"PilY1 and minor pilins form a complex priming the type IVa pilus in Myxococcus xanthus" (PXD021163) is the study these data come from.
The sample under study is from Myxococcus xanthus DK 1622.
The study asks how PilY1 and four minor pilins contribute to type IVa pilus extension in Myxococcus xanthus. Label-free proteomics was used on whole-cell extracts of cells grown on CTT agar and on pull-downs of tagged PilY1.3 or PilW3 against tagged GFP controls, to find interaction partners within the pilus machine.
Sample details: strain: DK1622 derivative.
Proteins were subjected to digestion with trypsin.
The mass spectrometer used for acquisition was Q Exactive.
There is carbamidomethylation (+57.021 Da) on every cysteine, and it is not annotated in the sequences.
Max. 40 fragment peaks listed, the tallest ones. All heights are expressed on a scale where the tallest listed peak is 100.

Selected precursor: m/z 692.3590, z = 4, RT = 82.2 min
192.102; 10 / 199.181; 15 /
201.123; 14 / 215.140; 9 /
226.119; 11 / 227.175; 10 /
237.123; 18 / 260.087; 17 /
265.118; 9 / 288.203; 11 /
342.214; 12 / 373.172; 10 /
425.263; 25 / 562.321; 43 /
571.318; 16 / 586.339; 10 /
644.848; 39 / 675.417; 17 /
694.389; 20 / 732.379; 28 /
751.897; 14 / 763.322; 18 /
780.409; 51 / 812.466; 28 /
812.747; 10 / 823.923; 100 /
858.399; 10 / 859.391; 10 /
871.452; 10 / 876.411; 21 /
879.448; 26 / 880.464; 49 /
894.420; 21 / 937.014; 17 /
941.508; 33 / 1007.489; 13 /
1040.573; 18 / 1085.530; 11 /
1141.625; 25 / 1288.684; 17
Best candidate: YTTNAETLLLSGDVFTVEHIHHIR
Chance of being right: 99%
Monoisotopic mass: 2765.4137 Da
Intensity explained: 80%
Bond coverage: 15 of 23
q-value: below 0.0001
Species: Myxococcus xanthus
Residues the ladder does not order: Y1-T2, T3-L8, H19-I20, I23-R24
Interpreted peaks: 199.181 (internal LL-CO); 201.123 (internal LS); 215.140 (internal TL); 227.175 (internal LL); 237.123 (a2); 260.087 (internal SGD); 265.118 (b2); 288.203 (y2); 373.172 (internal LSGD); 425.263 (y3); 562.321 (y4); 571.318 (y9++); 644.848 (y10++); 694.389 (y11++); 751.897 (y12++); 763.322 (b7-H2O); 780.409 (y13++); 812.466 (y6); 823.923 (y14++); 871.452 (y15-H2O++); 876.411 (b8-H2O); 880.464 (y15++); 894.420 (b8); 937.014 (y16++); 941.508 (y7); 1040.573 (y8); 1141.625 (y9); 1288.684 (y10)